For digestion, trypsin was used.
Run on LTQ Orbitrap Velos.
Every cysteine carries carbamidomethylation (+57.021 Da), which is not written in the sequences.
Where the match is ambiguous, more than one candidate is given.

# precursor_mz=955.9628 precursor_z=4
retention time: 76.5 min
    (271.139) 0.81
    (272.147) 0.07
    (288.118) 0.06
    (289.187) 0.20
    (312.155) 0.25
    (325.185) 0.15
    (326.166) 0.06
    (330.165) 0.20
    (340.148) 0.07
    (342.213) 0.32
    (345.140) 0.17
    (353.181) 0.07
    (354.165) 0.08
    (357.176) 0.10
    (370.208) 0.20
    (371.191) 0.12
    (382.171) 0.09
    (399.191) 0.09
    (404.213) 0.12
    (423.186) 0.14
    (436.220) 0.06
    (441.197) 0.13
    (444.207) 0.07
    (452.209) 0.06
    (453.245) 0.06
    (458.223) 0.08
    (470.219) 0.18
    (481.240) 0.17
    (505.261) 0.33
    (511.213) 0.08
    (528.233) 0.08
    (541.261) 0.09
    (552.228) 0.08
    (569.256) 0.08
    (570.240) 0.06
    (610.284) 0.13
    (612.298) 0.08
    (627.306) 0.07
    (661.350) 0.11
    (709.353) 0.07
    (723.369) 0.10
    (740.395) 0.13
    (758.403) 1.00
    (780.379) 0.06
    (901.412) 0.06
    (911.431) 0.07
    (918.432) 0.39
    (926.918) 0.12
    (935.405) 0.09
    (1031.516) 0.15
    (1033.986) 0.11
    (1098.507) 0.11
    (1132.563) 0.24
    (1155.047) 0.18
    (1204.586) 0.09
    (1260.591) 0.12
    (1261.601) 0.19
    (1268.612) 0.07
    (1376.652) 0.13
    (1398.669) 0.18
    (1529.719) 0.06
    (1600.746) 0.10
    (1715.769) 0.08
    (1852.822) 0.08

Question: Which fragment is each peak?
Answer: 289.187 -> y3, 404.213 -> y4, 505.261 -> y5, 661.350 -> y7, 758.403 -> y8, 918.432 -> y9, 1031.516 -> y10, 1132.563 -> y11, 1261.601 -> y12, 1398.669 -> y13, 1529.719 -> y14, 1600.746 -> y15, 1715.769 -> y16, 1852.822 -> y17, 926.918 -> y17^2, 1033.986 -> y19^2, 1098.507 -> y20^2, 1155.047 -> y21^2, 1204.586 -> y22^2, 1268.612 -> y23^2, 1376.652 -> y25^2, 271.139 -> b3, 370.208 -> b4, 627.306 -> b6, 740.395 -> b7, 371.191 -> y8-17^2, 901.412 -> y9-17, 353.181 -> b4-17, 481.240 -> b5-17, 610.284 -> b6-17, 723.369 -> b7-17, 342.213 -> a4, 288.118 -> int(TDA), 312.155 -> int(ELS-18), 330.165 -> int(ELS), 345.140 -> int(SEQ), 357.176 -> int(VQE), 444.207 -> int(SEQV), 458.223 -> int(QELS), 541.261 -> int(PGVTDA)

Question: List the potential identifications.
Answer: VGNVQELSELSEQVLETLHDAMHETLCPGVTDAAK
Assignment confidence: high

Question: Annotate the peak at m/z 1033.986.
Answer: The ion observed at m/z 1033.986 is y19^2. It represents the last 19 residues (TLHDAMHETLCPGVTDAAK), charge 2+.

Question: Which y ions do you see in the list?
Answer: y3, y4, y5, y7, y8, y9, y10, y11, y12, y13, y14, y15, y16, y17, y19, y20, y21, y22, y23 and y25.